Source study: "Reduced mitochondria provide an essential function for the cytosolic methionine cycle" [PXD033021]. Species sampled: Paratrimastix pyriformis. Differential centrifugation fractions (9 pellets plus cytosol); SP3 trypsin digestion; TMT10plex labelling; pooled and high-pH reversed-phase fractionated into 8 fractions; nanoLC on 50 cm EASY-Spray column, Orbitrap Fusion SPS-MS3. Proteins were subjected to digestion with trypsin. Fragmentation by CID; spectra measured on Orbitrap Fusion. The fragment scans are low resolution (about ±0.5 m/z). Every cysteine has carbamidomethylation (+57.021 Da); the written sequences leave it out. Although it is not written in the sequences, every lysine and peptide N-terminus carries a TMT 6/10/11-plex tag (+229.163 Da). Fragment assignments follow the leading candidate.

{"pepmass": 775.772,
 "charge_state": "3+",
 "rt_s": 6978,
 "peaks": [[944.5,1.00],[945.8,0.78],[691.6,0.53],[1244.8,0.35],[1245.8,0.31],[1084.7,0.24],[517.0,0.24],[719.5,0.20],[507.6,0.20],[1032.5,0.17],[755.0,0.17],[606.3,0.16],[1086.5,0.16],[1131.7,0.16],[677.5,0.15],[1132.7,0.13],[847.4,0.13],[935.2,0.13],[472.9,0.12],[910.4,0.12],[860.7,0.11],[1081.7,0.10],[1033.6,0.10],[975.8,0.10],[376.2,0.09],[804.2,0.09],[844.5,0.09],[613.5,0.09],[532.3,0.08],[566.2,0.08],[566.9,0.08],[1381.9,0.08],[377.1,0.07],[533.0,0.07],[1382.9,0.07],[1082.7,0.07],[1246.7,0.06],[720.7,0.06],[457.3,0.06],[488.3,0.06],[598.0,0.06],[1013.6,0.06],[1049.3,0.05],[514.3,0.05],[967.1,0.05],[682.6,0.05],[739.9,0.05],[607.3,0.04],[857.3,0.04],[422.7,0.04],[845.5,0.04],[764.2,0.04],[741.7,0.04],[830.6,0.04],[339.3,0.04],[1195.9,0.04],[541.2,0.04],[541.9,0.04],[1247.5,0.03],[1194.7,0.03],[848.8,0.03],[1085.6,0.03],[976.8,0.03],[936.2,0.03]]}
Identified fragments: 376.2 y1 +K, 606.3 y3 +VM, 719.5 y4 +L, 847.4 y5 +Q, 944.5 y6 +P, 472.9 y6^2, 1081.7 y7 +H, 1194.7 y8 +L, 598.0 y8^2, 741.7 y11^2 +MGV, 857.3 y13^2 +CA, 935.2 y15^2 +GV, 457.3 b3 +AGV, 514.3 b4 +G, 613.5 b5 +V, 844.5 b7 +CA, 1032.5 b9 +MG, 517.0 b9^2, 1131.7 b10 +V, 1244.8 b11 +L, 1381.9 b12 +H, 691.6 b12^2, 739.9 b13^2 +P, 804.2 b14^2 +Q, 860.7 b15^2 +L, 910.4 b16^2 +V, 975.8 b17^2 +M, 830.6 y5-NH3, 507.6 y2 or b9-H2O^2, 607.3 y3+i, 720.7 y4+i, 845.5 b7+i, 1033.6 b9+i, 1082.7 y7+i, 1132.7 b10+i, 1245.8 b11+i, 1382.9 b12+i
Plausible peptides:
1. AGVGVCAMGVLHPQLVMK (99%)
Calculated monoisotopic mass: 2324.2937 Da
Intensity explained: 68%
Cleavages seen: 13 of 17
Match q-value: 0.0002
Precursor neutral mass: 2324.294 Da